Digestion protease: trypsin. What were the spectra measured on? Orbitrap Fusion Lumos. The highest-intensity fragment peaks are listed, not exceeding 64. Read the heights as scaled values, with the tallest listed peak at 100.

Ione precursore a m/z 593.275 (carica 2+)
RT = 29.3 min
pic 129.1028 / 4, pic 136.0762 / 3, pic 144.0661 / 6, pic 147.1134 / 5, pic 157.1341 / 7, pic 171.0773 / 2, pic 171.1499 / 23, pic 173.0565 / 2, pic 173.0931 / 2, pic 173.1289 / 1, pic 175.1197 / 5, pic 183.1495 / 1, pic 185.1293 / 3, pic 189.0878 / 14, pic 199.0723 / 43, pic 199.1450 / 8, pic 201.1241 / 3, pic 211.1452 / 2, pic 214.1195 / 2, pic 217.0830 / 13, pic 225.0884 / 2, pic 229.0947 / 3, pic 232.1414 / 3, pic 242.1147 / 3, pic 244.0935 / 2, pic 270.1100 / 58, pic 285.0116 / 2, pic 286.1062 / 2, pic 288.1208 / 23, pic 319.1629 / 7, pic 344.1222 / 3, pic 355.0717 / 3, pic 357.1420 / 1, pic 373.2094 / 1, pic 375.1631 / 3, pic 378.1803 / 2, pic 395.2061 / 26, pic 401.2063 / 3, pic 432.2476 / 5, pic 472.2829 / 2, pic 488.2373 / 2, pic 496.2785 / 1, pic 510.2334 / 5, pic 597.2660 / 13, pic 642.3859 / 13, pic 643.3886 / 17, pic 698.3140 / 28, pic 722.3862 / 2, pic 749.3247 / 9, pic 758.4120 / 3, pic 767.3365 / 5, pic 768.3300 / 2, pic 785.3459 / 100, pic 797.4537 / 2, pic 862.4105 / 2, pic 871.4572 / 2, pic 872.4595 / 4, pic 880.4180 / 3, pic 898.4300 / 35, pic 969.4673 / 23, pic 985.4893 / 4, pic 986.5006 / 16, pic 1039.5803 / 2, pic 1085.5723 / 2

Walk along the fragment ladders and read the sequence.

The neutral mass is 1184.535 Da for the 2+ precursor at m/z 593.275.

y ions in order from the C-terminus, measured from water plus a proton (19.018):
y1 175.1197: +156.1019 = R
y2 232.1414: +57.0217 = G
y3 395.2061: +163.0647 = Y
y4 510.2334: +115.0273 = D
y5 597.2660: +87.0326 = S
y6 698.3140: +101.0480 = T
y7 785.3459: +87.0319 = S
y8 898.4300: +113.0841 = L/I
y9 969.4673: +71.0373 = A
Gap between the last y ion and the whole peptide (MH+): 216.08 = possibly C + L/I, or D + T, or E + S (order not shown)

From the N-terminus, the b series, with one proton (1.007) as its origin:
b2 217.0830: +216.0757 = possibly C + L/I, or D + T, or E + S (order not shown)
b3 288.1208: +71.0378 = A
b4 401.2063: +113.0855 = L/I
b5 488.2373: +87.0310 = S

That gives [216.0757]ALSTSDYGR; these steps do not settle the rest. Leu and Ile weigh the same, so both are written L.

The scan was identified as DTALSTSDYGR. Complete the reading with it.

The gap of 216.0757 is DT, calculated 216.075.
The whole peptide comes to 1184.531 Da, against 1184.535 measured.

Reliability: 0.99
Matched peaks:
mz,ion
175.1197,y1+
232.1414,y2+
395.2061,y3+
510.2334,y4+
597.2660,y5+
698.3140,y6+
785.3459,y7+
898.4300,y8+
969.4673,y9+
217.0830,b2+
288.1208,b3+
401.2063,b4+
488.2373,b5+
378.1803,y3-NH3+
767.3365,y7-H2O+
880.4180,y8-H2O+
199.0723,b2-H2O+
270.1100,b3-H2O+
189.0878,a2+
373.2094,a4+
157.1341,internal-AL-CO
173.0931,internal-TA
173.1289,internal-LS-CO
185.1293,internal-AL
201.1241,internal-LS
136.0762,Imm-Y